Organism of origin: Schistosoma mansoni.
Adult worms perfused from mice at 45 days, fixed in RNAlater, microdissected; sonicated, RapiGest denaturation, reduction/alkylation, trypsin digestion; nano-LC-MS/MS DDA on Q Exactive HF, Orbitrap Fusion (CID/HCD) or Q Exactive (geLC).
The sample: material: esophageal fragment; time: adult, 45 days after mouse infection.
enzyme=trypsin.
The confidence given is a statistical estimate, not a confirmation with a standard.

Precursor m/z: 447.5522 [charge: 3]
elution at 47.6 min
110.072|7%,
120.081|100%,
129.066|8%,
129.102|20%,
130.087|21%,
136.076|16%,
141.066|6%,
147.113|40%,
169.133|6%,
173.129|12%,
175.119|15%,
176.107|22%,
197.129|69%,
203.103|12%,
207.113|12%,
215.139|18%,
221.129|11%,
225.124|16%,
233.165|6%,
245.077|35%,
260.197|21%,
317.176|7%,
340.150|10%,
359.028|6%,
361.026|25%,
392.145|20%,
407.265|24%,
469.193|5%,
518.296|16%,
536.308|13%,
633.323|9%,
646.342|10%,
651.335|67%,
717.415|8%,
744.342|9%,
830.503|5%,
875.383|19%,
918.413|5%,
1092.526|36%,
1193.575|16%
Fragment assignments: Imm-F at 120.081, y8 at 1092.526, y6-NH3 at 875.383, y9 at 1193.575, y1 at 175.119, a2 at 221.129, y4 at 646.342, y5-NH3 at 744.342
Plausible peptides:
* FTSLMDRWER (90%)
Precursor mass error: +0.3 ppm | Backbone bonds with an ion: 4 of 9 | Species: Schistosoma mansoni | Measured neutral mass: 1339.635 Da